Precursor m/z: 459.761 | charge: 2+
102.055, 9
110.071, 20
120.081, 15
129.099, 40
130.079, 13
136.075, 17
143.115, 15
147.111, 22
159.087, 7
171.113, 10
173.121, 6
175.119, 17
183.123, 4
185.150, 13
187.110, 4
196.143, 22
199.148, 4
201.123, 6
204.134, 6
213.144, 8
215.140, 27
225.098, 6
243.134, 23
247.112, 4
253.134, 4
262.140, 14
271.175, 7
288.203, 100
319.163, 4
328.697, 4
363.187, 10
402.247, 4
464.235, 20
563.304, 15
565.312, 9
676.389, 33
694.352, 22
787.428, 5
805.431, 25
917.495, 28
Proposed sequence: IEIVTTDK
Probability correct: 0.99
Modified residues: none
Elemental formula: C40H71N9O15
Explained intensity: 33%
Order not shown by the fragments: none
Peak assignments:
102.06 → E immonium
147.11 → y1
215.14 → a2
243.13 → b2
262.14 → y2
363.19 → y3
464.24 → y4
563.30 → y5
676.39 → y6
787.43 → y7-H2O
805.43 → y7

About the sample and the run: Enzymatic digestion was performed using trypsin.